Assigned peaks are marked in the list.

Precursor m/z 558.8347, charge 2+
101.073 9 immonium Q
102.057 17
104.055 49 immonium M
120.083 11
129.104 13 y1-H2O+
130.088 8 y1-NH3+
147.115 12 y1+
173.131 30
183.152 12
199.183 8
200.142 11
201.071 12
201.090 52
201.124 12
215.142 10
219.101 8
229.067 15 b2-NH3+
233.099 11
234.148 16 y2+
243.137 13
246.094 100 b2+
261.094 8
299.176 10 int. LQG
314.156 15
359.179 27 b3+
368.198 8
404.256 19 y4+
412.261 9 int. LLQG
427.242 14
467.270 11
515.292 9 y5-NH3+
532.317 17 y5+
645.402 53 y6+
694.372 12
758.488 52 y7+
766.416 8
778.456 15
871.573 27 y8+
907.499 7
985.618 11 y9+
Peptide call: MNILLQGISK - 0.99
Molecular formula: C49H89N13O14S
Precursor mass error: +15.7 ppm
Share of listed intensity explained: 60%
Bond coverage: 8 of 9
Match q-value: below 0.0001
Neutral mass: 1115.655 Da
Order not shown by the fragments: G7-I8

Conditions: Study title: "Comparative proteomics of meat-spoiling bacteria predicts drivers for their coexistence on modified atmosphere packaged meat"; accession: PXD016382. Sample details: material: bacterial cells; medium: meat simulation medium; time: exponential growth phase. The proteins were cleaved with trypsin. Measured on Q Exactive HF-X (HCD).